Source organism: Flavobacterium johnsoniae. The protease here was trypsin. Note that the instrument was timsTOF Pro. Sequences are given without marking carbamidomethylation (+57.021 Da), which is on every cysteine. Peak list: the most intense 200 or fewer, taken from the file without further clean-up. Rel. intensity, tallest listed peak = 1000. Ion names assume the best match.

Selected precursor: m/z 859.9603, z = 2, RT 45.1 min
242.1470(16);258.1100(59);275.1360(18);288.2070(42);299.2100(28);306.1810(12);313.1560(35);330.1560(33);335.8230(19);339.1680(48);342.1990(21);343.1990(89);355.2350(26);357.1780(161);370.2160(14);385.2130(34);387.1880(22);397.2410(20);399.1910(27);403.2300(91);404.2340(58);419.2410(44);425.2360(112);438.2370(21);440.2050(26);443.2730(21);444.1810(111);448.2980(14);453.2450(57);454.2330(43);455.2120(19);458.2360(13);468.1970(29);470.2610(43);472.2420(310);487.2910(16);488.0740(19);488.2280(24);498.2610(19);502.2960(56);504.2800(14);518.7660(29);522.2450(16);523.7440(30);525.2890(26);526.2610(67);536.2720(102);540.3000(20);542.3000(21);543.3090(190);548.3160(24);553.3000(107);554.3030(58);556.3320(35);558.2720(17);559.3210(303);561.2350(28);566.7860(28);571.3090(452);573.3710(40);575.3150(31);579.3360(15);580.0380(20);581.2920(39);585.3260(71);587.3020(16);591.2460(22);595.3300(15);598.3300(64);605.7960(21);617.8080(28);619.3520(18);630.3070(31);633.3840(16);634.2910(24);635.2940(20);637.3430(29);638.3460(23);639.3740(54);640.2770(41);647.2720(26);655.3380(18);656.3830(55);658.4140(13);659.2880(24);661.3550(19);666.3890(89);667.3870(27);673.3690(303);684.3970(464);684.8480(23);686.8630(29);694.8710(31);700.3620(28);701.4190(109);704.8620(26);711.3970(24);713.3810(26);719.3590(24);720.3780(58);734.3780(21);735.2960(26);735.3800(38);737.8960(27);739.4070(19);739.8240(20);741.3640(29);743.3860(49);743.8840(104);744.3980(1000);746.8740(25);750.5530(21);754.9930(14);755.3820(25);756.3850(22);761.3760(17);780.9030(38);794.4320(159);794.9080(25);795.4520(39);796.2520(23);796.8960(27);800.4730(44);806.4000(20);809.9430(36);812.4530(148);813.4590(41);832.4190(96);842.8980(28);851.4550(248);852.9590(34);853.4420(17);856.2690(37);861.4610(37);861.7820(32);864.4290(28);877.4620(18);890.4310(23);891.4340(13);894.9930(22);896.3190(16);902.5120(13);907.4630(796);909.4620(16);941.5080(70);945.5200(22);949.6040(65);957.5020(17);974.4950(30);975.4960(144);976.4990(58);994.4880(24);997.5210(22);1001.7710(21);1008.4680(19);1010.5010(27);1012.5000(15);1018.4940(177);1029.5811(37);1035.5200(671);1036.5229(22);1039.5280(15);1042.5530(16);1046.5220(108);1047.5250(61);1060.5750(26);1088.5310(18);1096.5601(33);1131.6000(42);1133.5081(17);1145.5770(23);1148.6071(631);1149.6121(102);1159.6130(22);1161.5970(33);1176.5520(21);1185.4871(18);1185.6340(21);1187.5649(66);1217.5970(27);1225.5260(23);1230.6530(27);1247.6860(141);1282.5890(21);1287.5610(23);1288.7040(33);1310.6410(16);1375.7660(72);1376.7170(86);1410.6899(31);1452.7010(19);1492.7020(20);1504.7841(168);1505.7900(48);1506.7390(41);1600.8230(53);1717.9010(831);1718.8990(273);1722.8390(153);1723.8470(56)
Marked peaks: 288.2070 = y2 | 403.2300 = y3 | 502.2960 = y4 | 559.3210 = y5 | 673.3690 = y6 | 744.3980 = y7 | 907.4630 = y8 | 454.2330 = y8²⁺ | 1035.5200 = y9 | 1148.6071 = y10 | 1247.6860 = y11 | 1376.7170 = y12 | 1504.7841 = y13 | 343.1990 = b3 | 472.2420 = b4 | 571.3090 = b5 | 684.3970 = b6 | 812.4530 = b7 | 975.4960 = b8 | 1217.5970 = b11 | 385.2130 = y3-H2O | 542.3000 = y5-NH3 | 890.4310 = y8-NH3 | 1018.4940 = y9-NH3 | 1131.6000 = y10-NH3 | 1230.6530 = y11-NH3 | 743.8840 = y13-H2O²⁺ | 1600.8230 = y14-NH3 | 455.2120 = b4-NH3 | 553.3000 = b5-H2O | 666.3890 = b6-H2O | 794.4320 = b7-H2O | 957.5020 = b8-H2O | 851.4550 = p-NH3²⁺ | 1718.8990 = p | 258.1100 = int QE | 339.1680 = int QEV-H2O | 357.1780 = int QEV | 470.2610 = int LQEV | 504.2800 = int VLQY | 554.3030 = b5-H2O isotope | 667.3870 = b6-H2O isotope | 813.4590 = b7 isotope | 891.4340 = y8-NH3 isotope | 976.4990 = b8 isotope | 1036.5229 = y9 isotope | 1149.6121 = y10 isotope | 1505.7900 = y13 isotope
Likeliest peptide: TLQEVLQYANGVDIR
Match probability: 99%
Close rivals: none
PTMs: none
Monoisotopic mass: 1717.8999 Da
Mass error: +3.6 ppm
Intensity explained: 58%
Cleavages seen: 12 of 14
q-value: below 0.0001
Neutral mass: 1717.906 Da
Residues the ladder does not order: T1-L2, I14-R15